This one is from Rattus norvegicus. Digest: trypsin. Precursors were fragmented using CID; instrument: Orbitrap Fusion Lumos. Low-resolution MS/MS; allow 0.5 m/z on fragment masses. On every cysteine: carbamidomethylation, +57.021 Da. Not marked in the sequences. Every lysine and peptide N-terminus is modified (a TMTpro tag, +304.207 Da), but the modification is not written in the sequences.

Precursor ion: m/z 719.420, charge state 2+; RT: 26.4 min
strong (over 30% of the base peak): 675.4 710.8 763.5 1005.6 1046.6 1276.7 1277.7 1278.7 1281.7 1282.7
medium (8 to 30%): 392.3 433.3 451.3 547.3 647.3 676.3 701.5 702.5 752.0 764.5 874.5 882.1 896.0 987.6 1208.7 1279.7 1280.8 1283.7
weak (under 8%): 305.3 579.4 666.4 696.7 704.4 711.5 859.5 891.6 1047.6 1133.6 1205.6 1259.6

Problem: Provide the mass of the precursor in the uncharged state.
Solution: 1436.825 Da, obtained as 2 × (m/z − 1.00728).

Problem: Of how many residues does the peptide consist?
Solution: The peptide is 7 residues long.

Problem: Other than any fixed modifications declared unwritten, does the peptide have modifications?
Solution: None.

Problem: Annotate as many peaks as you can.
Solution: 451.3: y1 +K, 579.4: y2 +Q, 666.4: y3 +S, 763.5: y4 +P, 891.6: y5 +Q, 1005.6: y6 +N, 433.3: b1 +Q, 547.3: b2 +N, 675.4: b3 +Q, 859.5: b5 +PS, 987.6: b6 +Q, 874.5: y5-NH3, 647.3: a3, 710.8: prec-H2O++, 676.3: b3 isotope, 764.5: y4 isotope

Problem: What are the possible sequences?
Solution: {"QNQPSQK": 0.99}

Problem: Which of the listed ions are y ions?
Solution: y1, y2, y3, y4, y5 and y6.

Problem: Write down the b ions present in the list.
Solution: b1, b2, b3, b5 and b6.

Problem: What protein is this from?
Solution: TBC1 domain family, member 22a (Tbc1d22a, A0A8I5ZPV1), residues 109 to 115 (other genes whose proteins hold it: 1).

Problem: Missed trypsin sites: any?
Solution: Zero.